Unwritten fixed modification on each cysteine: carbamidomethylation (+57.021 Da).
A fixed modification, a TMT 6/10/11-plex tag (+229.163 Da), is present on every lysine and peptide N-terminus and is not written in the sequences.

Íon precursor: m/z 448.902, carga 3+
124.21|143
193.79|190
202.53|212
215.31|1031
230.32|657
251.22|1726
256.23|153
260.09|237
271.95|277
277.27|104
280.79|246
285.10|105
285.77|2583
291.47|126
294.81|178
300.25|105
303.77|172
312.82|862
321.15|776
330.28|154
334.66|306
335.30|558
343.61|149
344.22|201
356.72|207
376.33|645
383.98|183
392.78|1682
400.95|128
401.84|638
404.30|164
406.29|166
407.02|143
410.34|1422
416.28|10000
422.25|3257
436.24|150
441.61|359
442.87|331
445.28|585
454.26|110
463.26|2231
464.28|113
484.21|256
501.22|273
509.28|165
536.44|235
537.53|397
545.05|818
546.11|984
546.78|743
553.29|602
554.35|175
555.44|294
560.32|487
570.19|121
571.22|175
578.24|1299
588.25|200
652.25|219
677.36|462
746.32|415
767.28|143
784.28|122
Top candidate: RDS(+79.97)VDSK (99%)
Backbone bonds with an ion: 5 of 6; Order not shown by the fragments: R1-D2
Assignments: 251.22 b2++, 285.77 b3-H3PO4++, 335.30 b4-H3PO4++, 376.33 y1, 392.78 b5-H3PO4++, 416.28 precursor-H3PO4+++, 422.25 y5++, 441.61 b5++, 445.28 y2-H2O, 463.26 y2, 464.28 y2 isotope, 484.21 b2-NH3, 501.22 b2, 560.32 y3-H2O, 578.24 y3, 677.36 y4, 746.32 y5-H3PO4

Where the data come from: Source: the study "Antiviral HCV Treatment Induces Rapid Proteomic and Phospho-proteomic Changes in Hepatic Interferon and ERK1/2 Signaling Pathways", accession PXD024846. The material is from Homo sapiens. The experiment used Orbitrap Fusion as its mass spectrometer. Fragments were measured at unit resolution, so match them within 0.5 m/z.